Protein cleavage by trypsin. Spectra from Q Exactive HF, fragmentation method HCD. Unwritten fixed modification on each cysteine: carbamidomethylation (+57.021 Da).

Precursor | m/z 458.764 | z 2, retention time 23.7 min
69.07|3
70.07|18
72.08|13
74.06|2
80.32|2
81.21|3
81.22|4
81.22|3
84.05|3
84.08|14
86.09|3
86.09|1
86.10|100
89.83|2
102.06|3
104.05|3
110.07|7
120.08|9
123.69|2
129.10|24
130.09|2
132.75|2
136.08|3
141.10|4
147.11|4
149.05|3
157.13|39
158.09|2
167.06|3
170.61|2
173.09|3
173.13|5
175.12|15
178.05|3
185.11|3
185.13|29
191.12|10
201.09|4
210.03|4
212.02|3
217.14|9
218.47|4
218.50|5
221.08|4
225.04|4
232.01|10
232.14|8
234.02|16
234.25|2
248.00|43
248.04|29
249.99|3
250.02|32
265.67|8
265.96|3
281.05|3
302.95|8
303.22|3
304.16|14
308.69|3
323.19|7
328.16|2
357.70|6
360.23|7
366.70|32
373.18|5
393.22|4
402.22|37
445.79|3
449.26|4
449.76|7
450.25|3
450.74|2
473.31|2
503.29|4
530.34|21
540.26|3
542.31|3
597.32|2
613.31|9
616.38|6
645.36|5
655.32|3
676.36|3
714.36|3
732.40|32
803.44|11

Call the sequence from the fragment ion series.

The 2+ precursor ion, m/z 458.764, has neutral mass 915.513 Da.

y-ion ladder, read starting at the C-terminus, from H2O plus a proton (19.018):
y1 175.12: +156.10 = R
y2 232.14: +57.02 = G
y3 360.23: +128.09 = K
y5 530.34: +170.11 = a gap that could be A + V, or G + L/I
y6 645.36: +115.02 = D
y7 732.40: +87.04 = S
y8 803.44: +71.04 = A
Gap between the last y ion and the whole peptide (MH+): 113.08 = L/I

Reading, N- to C-terminus: LASD(170.11 Da)KGR (unresolved stretches are given as masses). Mass does not tell L from I, so L stands for either.

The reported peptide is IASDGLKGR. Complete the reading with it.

GL weighs 170.106, for the gap of 170.11.
Peptide mass: 915.514 Da (calculated).

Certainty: 99%
Peaks accounted for: 84.08 -> Imm-K-NH3 | 86.10 -> Imm-L/I | 157.13 -> a2+ | 158.09 -> y1-NH3+ | 175.12 -> y1+ | 185.13 -> b2+ | 232.14 -> y2+ | 265.67 -> y5++ | 323.19 -> y6++ | 357.70 -> y7-H2O++ | 360.23 -> y3+ | 366.70 -> y7++ | 393.22 -> y8-H2O++ | 402.22 -> y8++ | 449.76 -> parent-H2O++ | 450.25 -> parent-NH3++ | 530.34 -> y5+ | 645.36 -> y6+ | 732.40 -> y7+ | 803.44 -> y8+